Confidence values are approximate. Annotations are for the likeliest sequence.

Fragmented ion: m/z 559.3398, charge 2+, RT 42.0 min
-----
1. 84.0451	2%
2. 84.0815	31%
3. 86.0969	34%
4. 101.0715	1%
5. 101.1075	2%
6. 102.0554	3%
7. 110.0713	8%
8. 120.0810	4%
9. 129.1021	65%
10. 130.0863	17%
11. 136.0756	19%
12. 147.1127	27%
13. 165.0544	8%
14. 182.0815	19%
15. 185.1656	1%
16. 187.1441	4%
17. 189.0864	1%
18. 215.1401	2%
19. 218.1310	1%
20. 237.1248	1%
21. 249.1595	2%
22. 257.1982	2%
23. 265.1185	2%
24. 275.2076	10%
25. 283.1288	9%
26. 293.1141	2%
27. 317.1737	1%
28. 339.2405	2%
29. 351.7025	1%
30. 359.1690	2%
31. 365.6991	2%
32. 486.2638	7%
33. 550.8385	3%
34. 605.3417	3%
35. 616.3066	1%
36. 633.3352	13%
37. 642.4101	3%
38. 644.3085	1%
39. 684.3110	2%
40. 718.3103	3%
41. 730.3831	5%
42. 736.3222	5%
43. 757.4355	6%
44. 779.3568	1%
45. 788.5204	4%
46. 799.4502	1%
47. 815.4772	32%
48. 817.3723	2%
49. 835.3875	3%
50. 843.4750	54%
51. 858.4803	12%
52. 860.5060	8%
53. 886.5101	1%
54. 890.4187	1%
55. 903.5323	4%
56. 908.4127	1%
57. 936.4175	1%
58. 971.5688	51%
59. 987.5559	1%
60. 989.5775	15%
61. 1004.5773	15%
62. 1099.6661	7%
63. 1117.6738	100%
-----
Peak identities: 84.08 (imm(K-NH3)), 86.10 (imm(L/I)), 101.11 (imm(K)), 120.08 (imm(F)), 129.10 (y1-H2O), 130.09 (y1-NH3), 147.11 (y1), 187.14 (a2), 215.14 (b2), 257.20 (y2-H2O), 275.21 (y2), 317.17 (b5^2), 339.24 (PLK internal), 365.70 (b6^2), 486.26 (b4), 605.34 (a5), 616.31 (b5-NH3), 633.34 (b5), 730.38 (b6), 788.52 (y6), 815.48 (a7), 843.48 (b7), 886.51 (y7-NH3), 903.53 (y7), 971.57 (b8), 987.56 (y8-NH3), 1004.58 (y8), 1117.67 (precursor)
Sequences that fit:
1. ITDRFPLKK | 99%
PTMs: none
Elemental formula: C52H88N14O13
Precursor mass error: -0.4 ppm
Explained intensity: 76%
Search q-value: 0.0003
Source protein: Rho guanine nucleotide exchange factor 12 (ARHGEF12, Q9NZN5)
Position in protein: 8-16
Protein's organism: Homo sapiens
Neutral mass: 1116.665 Da

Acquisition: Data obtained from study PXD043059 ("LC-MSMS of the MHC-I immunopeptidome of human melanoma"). The biological source of the sample is Homo sapiens. Sample details: extract: MHC class I immunoprecipitated peptides. A protease was not used on the sample before the peptides were measured. Instrument used: orbitrap.